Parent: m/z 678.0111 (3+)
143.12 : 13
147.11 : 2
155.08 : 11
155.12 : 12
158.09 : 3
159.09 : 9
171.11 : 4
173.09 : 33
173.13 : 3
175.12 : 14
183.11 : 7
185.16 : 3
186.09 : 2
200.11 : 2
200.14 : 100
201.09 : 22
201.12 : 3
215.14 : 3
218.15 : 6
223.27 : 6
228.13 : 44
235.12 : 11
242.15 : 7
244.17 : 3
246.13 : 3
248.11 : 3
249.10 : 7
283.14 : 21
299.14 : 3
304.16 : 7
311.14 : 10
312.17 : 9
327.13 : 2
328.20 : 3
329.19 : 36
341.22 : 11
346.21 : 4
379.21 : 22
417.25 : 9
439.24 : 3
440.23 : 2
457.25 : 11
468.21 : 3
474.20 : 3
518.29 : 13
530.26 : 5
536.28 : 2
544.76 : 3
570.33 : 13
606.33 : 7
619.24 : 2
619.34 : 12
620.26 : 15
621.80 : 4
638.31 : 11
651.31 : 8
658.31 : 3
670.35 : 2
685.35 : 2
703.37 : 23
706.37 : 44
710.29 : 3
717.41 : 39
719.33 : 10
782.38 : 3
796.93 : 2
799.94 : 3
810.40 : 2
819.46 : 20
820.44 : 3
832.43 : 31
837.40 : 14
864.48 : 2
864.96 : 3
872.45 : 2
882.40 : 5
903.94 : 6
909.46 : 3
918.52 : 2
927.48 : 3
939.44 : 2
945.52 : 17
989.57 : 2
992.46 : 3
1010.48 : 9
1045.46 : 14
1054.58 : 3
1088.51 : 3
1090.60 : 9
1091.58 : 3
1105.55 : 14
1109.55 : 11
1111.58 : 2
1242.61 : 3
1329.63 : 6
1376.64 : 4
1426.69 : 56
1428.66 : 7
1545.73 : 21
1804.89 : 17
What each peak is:
175.12  y_1 +R
329.19  y_3 +PG
457.25  y_4 +Q
570.33  y_5 +L
717.41  y_6 +F
832.43  y_7 +D
945.52  y_8 +L
1105.55  y_9 +C[Carbamidomethyl]
1242.61  y_10 +H
621.80  y_10 2+
1329.63  y_11 +S
1426.69  y_12 +P
782.38  y_13 2+ +H
1804.89  y_15 +IQ
228.13  b_2 +[Carbamidomethyl]-AV
341.22  b_3 +I
606.33  b_5 +QH
927.48  b_8 +PSH
658.31  b_11 2+ +C[Carbamidomethyl]LD
158.09  y_1-NH3
312.17  y_3-NH3
439.24  y_4-H2O
440.23  y_4-NH3
1088.51  y_9-NH3
544.76  y_9-NH3 2+
1545.73  y_13-H2O
837.40  y_14-H2O 2+
909.46  b_8-H2O
200.14  a_2
155.08  internal PG
235.12  internal HP
242.15  internal IQ
379.21  internal IQH
710.29  internal PSHC[Carbamidomethyl]LD
Shortlist:
* [Carbamidomethyl]-AVIQHPSHC[Carbamidomethyl]LDFLQPGR: 70%
* another sequence or form: 30%
Measured neutral mass: 2031.011 Da

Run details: Sample organism: Verticillium dahliae JR2. The peptides result from digestion with trypsin. Note that the instrument was Q Exactive HF. Charge deconvolution was applied to those fragments whose charge was readable.